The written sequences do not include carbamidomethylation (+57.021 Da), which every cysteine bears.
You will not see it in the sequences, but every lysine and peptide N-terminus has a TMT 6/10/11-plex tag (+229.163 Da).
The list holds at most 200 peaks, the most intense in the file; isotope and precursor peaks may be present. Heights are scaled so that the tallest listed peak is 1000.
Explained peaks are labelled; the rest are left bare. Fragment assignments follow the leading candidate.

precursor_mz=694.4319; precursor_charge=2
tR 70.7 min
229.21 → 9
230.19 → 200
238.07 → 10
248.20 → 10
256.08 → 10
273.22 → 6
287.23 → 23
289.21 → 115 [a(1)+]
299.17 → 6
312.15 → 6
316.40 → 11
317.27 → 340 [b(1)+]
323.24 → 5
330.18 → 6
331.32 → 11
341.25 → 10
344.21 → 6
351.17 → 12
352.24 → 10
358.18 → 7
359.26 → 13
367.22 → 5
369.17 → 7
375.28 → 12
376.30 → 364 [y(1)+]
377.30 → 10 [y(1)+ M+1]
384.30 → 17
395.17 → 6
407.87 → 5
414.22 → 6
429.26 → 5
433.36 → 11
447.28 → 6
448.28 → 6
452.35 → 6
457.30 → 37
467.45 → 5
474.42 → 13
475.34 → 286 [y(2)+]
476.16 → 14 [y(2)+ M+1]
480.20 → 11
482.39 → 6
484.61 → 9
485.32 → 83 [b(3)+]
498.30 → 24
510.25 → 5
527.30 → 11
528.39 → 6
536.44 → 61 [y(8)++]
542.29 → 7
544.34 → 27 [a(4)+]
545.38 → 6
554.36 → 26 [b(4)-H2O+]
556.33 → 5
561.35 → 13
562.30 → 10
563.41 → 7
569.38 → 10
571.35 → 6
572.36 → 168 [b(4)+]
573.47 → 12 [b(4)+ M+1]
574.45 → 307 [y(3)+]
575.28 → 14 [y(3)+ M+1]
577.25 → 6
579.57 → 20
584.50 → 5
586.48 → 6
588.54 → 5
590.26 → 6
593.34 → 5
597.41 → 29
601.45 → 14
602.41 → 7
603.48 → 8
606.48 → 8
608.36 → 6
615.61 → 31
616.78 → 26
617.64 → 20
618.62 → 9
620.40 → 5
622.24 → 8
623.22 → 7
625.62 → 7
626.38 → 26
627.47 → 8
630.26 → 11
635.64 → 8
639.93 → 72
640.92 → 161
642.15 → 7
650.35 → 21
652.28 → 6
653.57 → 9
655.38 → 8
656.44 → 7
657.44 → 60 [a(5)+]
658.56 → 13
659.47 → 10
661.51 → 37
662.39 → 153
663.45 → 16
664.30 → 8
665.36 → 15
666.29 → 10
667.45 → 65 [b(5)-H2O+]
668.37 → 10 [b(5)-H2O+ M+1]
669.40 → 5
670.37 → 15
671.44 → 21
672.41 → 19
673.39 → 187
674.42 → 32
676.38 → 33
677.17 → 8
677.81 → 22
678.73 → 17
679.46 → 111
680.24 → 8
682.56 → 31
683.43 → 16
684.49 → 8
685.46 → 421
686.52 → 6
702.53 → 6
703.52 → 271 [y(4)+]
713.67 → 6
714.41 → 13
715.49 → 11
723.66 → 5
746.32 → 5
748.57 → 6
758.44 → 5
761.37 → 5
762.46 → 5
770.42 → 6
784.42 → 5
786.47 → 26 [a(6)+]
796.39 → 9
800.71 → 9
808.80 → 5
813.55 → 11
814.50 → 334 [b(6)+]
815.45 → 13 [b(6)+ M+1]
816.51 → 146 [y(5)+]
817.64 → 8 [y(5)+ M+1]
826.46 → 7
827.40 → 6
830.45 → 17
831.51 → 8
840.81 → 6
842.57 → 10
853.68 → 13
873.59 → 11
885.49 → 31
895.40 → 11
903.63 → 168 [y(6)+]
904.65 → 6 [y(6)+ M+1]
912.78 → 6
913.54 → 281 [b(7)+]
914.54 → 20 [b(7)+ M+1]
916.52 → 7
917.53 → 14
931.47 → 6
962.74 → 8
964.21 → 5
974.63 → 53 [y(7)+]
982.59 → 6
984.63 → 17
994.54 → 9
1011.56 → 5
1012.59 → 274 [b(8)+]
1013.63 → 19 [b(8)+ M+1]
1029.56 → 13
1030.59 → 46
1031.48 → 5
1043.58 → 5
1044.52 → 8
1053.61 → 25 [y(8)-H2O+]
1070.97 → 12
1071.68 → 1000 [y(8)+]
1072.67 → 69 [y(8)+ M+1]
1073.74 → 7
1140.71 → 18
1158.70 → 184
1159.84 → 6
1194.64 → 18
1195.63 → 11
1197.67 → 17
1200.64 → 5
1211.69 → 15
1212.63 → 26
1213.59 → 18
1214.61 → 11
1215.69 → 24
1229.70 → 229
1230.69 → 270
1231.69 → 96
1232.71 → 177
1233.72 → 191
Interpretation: SPASIEVVK (confident, 99%)
Modifications: only the fixed ones
Molecular formula: C57[13C]8H112N12[15N]2O18
Theoretical neutral mass: 1386.8488 Da
Precursor mass error: +0.3 ppm
Intensity explained: 53%
Organism: Homo sapiens
Observed mass: 1386.849 Da
Residues the ladder does not order: none

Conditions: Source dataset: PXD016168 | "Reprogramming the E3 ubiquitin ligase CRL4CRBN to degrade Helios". The material is from Homo sapiens. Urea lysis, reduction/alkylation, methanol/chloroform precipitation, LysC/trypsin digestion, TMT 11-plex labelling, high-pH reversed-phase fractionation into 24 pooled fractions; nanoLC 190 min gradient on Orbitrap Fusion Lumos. The proteins were cleaved with trypsin. Measured on Orbitrap Fusion Lumos (CID). Low-resolution MS/MS; allow 0.5 m/z on fragment masses.